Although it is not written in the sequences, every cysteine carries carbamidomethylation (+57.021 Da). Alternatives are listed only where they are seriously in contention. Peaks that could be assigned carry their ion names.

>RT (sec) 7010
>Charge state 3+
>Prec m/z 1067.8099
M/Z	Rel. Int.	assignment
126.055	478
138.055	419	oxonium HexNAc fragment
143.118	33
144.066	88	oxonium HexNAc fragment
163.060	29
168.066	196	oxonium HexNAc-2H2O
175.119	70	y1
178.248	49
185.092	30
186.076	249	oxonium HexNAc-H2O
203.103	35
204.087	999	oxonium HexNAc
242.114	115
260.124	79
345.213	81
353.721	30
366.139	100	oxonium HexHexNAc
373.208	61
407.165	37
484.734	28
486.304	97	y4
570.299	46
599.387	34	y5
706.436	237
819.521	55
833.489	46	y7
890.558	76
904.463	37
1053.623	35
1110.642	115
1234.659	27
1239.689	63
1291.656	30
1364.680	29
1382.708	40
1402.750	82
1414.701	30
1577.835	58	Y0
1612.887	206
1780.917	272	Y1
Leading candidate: MIEN(+1622.58)GSLSFLPTLR isolated at M+1, probable, 90%
Mods: an N-glycan of composition HexNAc4Hex5 on N4
Chemical formula: C132H218N22O66S
Monoisotopic mass: 3199.4099 Da
Share of listed intensity explained: 54%
Bonds covered: 4 of 13
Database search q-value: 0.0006
Organism: Homo sapiens
Observed mass: 3200.408 Da (M+1 peak)
Residues whose order the peaks leave open: M1-L7, S8-F9, P11-L13

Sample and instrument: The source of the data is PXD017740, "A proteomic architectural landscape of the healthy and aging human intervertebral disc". The sample comes from Homo sapiens. Recorded for this sample: material: intervertebral disc; extract: 4M guanidine hydrochloride extract, tryptic peptides; fraction: high pH reversed-phase fraction 2. Proteins were cut into peptides with trypsin. Data were collected with HCD fragmentation on Orbitrap Fusion Lumos.